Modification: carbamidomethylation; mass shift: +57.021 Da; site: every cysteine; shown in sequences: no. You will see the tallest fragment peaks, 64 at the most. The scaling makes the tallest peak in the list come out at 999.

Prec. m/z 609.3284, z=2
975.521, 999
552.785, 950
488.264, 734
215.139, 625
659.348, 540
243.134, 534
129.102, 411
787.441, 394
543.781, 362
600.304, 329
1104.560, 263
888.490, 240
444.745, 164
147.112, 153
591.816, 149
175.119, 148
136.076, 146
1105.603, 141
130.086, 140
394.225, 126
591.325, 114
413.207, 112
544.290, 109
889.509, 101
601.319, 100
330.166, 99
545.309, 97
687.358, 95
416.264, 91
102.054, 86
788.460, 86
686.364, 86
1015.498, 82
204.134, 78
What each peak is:
y1	175.119
y3	416.264
y4	545.309
y5	659.348
y6	787.441
y6 2+	394.225
y7	888.490
y7 2+	444.745
y8	975.521
y8 2+	488.264
y9	1104.560
y9 2+	552.785
b2	243.134
b3	330.166
y9-H2O 2+	543.781
b4-H2O	413.207
a2	215.139
imm E	102.054
Interpretation: IESTKNEQLR [0.99]
PTMs: none
Chemical formula: C50H88N16O19
Precursor mass error: +0.9 ppm
Intensity explained: 74%
Bond coverage: 8 of 9
Protein match: Guanylate-binding protein 4 (GBP4, Q96PP9)
Position in protein: 597-606
Protein's organism: Homo sapiens
Observed mass: 1216.642 Da
Residues the ladder does not order: Q8-L9

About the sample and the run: The specimen is from Homo sapiens. Peptides were generated by digestion with trypsin. Fragmentation | HCD.